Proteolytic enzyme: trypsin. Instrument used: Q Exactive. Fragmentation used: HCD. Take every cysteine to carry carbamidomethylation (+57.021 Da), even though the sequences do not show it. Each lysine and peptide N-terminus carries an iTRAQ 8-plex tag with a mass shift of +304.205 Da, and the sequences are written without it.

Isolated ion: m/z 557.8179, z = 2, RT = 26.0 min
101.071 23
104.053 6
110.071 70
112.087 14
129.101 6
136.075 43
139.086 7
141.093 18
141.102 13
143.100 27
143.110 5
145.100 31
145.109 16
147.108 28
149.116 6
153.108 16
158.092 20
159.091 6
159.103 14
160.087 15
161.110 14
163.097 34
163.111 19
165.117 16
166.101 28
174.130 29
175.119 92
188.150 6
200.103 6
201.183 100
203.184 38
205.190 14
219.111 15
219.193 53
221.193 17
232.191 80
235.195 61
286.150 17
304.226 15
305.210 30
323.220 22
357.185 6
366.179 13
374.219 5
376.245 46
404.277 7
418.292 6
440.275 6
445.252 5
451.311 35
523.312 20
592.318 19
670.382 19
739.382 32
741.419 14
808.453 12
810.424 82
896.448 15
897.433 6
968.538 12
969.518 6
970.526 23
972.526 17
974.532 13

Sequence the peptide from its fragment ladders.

Given a precursor m/z of 557.8179 and a charge of 2+, the neutral mass equals 1113.621 Da.

From the C-terminus, the y series, with water plus one proton (19.018) as its origin:
y1 175.119: +156.101 = R
y3 374.219: +199.100 = a gap that fits A + Q (order open)
y4 445.252: +71.033 = A
y5 592.318: +147.066 = F
y6 739.382: +147.064 = F
Delta mass, final y ion to intact peptide (MH+): 375.25 = A with the terminal +304.21

b ladder as read from the N-terminus, with a proton (1.007) as the base:
b1 376.245: +375.238 = A with the terminal +304.21
b2 523.312: +147.067 = F
b3 670.382: +147.070 = F
b4 741.419: +71.037 = A
Going from the last b ion to the whole peptide (MH+ minus water): 355.20 = a gap, not read here

Combined: AFFA<gap 199.100>R. These steps give only the mass of each gap.

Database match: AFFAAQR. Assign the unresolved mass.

199.100 = AQ (calculated 199.096)
Its calculated mass is 1113.624 Da, and the precursor gives 1113.621.

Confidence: confident, 98%
What each peak is: 101.071 -> immonium Q; 112.087 -> immonium R-NH3; 158.092 -> y1-NH3; 175.119 -> y1; 286.150 -> y2-NH3; 305.210 -> tag ion; 357.185 -> y3-NH3; 374.219 -> y3; 376.245 -> b1; 445.252 -> y4; 523.312 -> b2; 592.318 -> y5; 670.382 -> b3; 739.382 -> y6; 741.419 -> b4